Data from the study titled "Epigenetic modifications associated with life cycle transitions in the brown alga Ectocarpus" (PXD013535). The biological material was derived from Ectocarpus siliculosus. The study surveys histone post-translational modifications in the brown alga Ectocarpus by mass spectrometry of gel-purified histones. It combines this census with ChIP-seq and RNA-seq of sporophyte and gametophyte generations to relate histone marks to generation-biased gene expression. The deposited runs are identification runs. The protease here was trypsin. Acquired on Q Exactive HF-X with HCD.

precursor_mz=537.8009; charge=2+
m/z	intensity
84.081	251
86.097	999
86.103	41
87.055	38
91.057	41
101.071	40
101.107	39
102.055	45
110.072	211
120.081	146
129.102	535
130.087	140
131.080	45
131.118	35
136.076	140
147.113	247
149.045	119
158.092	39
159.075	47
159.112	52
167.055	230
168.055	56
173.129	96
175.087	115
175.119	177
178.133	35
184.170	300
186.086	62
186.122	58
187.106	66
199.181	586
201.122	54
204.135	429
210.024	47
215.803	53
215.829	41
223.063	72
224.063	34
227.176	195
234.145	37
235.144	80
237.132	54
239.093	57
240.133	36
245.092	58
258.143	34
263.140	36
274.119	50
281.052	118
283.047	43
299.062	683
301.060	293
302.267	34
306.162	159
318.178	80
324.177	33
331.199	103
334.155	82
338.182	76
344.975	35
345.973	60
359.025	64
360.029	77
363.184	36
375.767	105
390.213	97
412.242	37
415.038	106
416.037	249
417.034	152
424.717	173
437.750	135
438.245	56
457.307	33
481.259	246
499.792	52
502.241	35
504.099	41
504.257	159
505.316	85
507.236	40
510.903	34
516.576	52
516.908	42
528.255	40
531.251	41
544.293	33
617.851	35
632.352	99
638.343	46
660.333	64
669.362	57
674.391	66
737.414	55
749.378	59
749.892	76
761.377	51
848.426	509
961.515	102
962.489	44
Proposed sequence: ILSEKWGGGK, 99%
Theoretical neutral mass: 1073.5869 Da
Bonds covered: 7 of 9
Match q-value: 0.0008
Measured neutral mass: 1073.587 Da
Ions assigned: 147.113 y1 | 204.135 y2 | 318.178 y4 | 504.257 y5 | 632.352 y6 | 848.426 y8 | 424.717 y8^2+ | 961.515 y9 | 481.259 y9^2+ | 227.176 b2 | 129.102 y1-H2O | 130.087 y1-NH3 | 186.122 y2-H2O | 187.106 y2-NH3 | 199.181 a2 | 84.081 imm(K-NH3) | 86.097 imm(L/I) | 101.107 imm(K) | 102.055 imm(E)